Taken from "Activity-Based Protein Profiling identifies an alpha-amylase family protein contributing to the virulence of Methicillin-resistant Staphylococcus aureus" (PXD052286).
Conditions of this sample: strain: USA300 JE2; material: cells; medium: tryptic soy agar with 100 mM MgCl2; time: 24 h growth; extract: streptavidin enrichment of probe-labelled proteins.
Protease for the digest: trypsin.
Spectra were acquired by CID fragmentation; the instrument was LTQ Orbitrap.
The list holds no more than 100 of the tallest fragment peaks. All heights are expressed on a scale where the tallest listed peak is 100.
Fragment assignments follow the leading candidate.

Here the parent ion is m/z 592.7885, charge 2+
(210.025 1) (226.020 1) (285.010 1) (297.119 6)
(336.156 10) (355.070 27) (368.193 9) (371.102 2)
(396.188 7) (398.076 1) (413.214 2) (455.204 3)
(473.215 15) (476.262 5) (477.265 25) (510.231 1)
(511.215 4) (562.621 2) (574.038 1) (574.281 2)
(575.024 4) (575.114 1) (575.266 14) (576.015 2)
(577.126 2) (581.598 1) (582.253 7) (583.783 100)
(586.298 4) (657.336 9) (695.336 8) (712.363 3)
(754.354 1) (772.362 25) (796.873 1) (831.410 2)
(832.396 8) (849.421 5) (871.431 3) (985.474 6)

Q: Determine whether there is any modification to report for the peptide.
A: No, none.

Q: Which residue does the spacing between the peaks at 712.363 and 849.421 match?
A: For a gap of 137.058, the match is histidine (H), with residue mass 137.059.

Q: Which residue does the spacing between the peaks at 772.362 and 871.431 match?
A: They sit 99.069 apart, and that matches valine (V) (residue mass 99.068).

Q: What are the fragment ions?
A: 297.119 = b3-NH3 | 336.156 = y3 | 396.188 = b4-NH3 | 413.214 = b4 | 455.204 = y4-H2O | 473.215 = y4 | 510.231 = b5-H2O | 511.215 = b5-NH3 | 582.253 = b6-NH3 | 583.783 = p-H2O++ | 586.298 = y5 | 657.336 = y6 | 695.336 = b7-NH3 | 712.363 = b7 | 754.354 = y7-H2O | 772.362 = y7 | 831.410 = b8-H2O | 832.396 = b8-NH3 | 849.421 = b8 | 871.431 = y8 | 985.474 = y9

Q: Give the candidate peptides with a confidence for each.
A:
  QANVDAIHPGY, confident

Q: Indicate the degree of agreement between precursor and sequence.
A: m/z calculated: 592.7884. Resulting error: +0.2 ppm.

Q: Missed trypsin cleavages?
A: No missed cleavages.

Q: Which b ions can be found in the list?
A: b4, b7 and b8.